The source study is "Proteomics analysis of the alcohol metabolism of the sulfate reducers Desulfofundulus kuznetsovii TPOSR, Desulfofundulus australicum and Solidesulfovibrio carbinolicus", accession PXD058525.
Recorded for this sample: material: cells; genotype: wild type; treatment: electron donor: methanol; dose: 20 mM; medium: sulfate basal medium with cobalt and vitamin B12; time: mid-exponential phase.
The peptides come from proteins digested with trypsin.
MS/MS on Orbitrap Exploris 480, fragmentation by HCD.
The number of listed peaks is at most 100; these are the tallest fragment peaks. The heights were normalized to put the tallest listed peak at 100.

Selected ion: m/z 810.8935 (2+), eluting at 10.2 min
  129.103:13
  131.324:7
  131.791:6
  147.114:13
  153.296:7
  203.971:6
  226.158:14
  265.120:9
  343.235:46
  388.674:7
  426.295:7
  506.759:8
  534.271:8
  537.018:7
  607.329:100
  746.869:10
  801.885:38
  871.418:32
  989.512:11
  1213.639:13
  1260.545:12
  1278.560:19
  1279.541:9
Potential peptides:
1. EYDPKGDKETDPVK | weak, 60%
What each peak is:
mz,ion
147.114,y1
343.235,y3
1213.639,y11
607.329,y11(2+)
1278.560,b11
129.103,y1-18
1260.545,b11-18
265.120,a2
801.885,prec-18(2+)
226.158,int(PK)